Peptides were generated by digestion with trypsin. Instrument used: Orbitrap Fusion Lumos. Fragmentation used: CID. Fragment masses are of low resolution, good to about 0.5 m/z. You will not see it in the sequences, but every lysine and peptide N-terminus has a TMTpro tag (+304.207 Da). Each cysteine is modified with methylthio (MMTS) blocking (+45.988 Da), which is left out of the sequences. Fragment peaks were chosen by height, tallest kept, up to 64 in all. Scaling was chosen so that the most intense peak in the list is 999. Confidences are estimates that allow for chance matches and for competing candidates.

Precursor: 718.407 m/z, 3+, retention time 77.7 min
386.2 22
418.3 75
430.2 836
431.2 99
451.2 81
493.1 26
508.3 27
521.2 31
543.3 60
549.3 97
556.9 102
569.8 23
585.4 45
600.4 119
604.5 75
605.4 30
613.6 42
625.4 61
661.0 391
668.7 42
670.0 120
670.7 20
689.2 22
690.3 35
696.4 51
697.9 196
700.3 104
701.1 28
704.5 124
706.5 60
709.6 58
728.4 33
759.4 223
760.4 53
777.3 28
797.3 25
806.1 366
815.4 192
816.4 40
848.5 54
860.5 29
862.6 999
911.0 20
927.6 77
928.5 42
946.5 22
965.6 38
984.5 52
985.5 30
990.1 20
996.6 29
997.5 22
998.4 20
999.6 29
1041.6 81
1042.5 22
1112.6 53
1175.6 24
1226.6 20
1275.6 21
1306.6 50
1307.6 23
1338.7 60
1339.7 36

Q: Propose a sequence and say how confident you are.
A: {"IMPLPAGGPSISQGLPASR": "99%"}

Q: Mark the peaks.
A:
mz,ion
430.2,y4+
543.3,y5+
600.4,y6+
728.4,y7+
815.4,y8+
508.3,y10++
1112.6,y11+
556.9,y11++
585.4,y12++
1226.6,y13+
697.9,y15++
418.3,b1+
549.3,b2+
759.4,b4+
927.6,b6+
984.5,b7+
1041.6,b8+
569.8,b9++
1338.7,b11+
670.0,b11++
806.1,b14++
862.6,b15++
946.5,b17++
661.0,b11-H2O++
704.5,b12-H2O++
431.2,y4+ isotope
760.4,b4+ isotope
816.4,y8+ isotope
985.5,b7+ isotope
1042.5,b8+ isotope
1339.7,b11+ isotope

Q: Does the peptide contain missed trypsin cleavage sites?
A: Count: 0.